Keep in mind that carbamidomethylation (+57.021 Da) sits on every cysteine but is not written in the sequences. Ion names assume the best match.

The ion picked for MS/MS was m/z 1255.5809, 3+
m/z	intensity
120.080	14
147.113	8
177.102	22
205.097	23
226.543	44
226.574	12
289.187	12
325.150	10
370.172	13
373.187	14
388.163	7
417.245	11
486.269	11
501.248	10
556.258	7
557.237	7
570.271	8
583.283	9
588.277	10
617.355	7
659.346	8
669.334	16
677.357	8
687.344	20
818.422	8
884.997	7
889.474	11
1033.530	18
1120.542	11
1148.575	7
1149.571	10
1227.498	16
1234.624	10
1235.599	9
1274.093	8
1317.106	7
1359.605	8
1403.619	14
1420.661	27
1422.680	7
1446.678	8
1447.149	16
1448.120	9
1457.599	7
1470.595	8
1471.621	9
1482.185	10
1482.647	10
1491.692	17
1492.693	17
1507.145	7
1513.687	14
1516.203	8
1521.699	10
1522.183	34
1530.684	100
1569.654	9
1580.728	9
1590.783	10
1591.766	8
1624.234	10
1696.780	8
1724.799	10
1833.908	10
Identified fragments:
y1 +K	147.113
y3 +AA	289.187
y4 +Q	417.245
y6 +SL	617.355
y8 +NS	818.422
y9 +A	889.474
y11 +GS	1033.530
y12 +S	1120.542
y13 +N	1234.624
y15 +GE	1420.661
y16 +A	1491.692
y17 +V	1590.783
y19 +KD	1833.908
y27(2+)	1359.605
y30(2+) +ASS	1482.185
y31(2+) +P	1530.684
b2 +GF	205.097
y15-NH3	1403.619
y31-H2O(2+)	1521.699
b6-H2O	501.248
b7-H2O	588.277
b8-H2O	687.344
b32-H2O(2+)	1522.183
a2	177.102
immonium F	120.080
y16 13C	1492.693
Candidate peptides: {"GFIGGSSVPASSSSGNNYFDKDVAGENSGSANSSLQAAK": "fairly confident"}
Explained intensity: 53% | Cleavages seen: 17 of 38 | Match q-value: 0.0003 | Species: Fervidobacterium changbaicum | Precursor neutral mass: 3763.721 Da

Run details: The sample derives from Fervidobacterium changbaicum. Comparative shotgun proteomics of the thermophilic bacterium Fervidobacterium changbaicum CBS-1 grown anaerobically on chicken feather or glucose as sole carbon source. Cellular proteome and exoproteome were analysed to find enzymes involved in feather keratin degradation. Digestion of the proteins employed trypsin. Spectra were acquired on Orbitrap Exploris 480.